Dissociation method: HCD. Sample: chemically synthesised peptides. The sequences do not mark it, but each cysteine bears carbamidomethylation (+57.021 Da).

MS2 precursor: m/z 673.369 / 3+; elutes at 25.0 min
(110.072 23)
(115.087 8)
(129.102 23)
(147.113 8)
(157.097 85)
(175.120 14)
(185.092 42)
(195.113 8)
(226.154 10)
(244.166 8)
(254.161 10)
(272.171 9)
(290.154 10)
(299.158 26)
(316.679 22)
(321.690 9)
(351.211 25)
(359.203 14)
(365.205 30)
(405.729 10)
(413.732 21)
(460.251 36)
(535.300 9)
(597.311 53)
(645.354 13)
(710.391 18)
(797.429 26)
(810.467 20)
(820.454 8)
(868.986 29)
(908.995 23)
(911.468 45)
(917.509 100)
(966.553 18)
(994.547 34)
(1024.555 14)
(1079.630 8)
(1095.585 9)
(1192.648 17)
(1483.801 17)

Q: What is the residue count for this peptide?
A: 19 residues.

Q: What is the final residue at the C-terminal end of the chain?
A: Arginine, R.

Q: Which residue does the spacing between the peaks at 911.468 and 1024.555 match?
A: The spacing of 113.087 matches leucine or isoleucine (L/I), whose residue mass is 113.084.

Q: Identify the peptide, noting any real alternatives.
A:
1) SPPPRPPPPAINSLHTSPR (prob. 0.99)

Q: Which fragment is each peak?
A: 110.072 is imm(H) | 157.097 is a2 | 175.120 is y1 | 185.092 is b2 | 195.113 is int. PP | 254.161 is y2-H2O | 272.171 is y2 | 290.154 is y5-H2O++ | 299.158 is y5++ | 316.679 is b6++ | 359.203 is y3 | 365.205 is b7++ | 413.732 is b8++ | 460.251 is y4 | 535.300 is b5 | 597.311 is y5 | 645.354 is y12++ | 710.391 is y6 | 797.429 is y7 | 820.454 is y15++ | 868.986 is y16++ | 908.995 is y17-NH3++ | 911.468 is y8 | 917.509 is y17++ | 966.553 is a10 | 994.547 is b10 | 1024.555 is y9 | 1095.585 is y10 | 1192.648 is y11 | 1483.801 is y14